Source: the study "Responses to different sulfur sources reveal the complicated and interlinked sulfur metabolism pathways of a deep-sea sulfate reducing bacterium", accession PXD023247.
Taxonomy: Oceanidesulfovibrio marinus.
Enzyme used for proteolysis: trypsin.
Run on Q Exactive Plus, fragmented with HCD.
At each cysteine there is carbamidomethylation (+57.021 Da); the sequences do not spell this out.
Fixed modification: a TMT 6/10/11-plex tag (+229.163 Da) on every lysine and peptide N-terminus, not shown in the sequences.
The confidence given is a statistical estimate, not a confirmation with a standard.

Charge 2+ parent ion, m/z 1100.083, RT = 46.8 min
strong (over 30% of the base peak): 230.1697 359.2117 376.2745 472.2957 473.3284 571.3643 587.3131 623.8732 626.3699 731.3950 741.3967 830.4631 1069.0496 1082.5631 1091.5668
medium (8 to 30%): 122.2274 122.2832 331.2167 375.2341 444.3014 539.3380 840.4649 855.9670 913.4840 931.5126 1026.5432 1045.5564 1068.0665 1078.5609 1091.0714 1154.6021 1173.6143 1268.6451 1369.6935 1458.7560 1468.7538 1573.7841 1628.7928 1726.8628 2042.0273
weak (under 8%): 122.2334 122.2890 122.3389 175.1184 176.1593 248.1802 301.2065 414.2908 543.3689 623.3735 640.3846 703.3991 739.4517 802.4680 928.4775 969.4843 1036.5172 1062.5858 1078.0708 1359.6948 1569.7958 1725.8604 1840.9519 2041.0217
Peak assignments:
- 376.2745: y1
- 539.3380: y2
- 626.3699: y3
- 741.3967: y4
- 840.4649: y5
- 1026.5432: y6
- 1154.6021: y7
- 1268.6451: y8
- 1369.6935: y9
- 1468.7538: y10
- 1628.7928: y11
- 1840.9519: y13
- 359.2117: b1
- 472.2957: b2
- 571.3643: b3
- 731.3950: b4
- 830.4631: b5
- 931.5126: b6
- 1045.5564: b7
- 1173.6143: b8
- 1359.6948: b9
- 1458.7560: b10
- 1573.7841: b11
- 331.2167: a1
- 444.3014: a2
- 543.3689: a3
- 703.3991: a4
- 802.4680: a5
- 1091.0714: precursor-H2O++
- 1091.5668: precursor-NH3++
- 230.1697: tag ion
Suggested sequence: EIVCVTNQWVN(deam)SYK
Assignment confidence: near certain
Alternative assignments: nothing close
Modifications: deamidation on N11 | Chemical formula: C93[13C]8H157N21[15N]2O29S | Intensity explained: 64% | Backbone bonds with an ion: 13 of 13 | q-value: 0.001 | Protein's organism: Oceanidesulfovibrio marinus | Observed mass: 2198.151 Da | Order taken from the database: none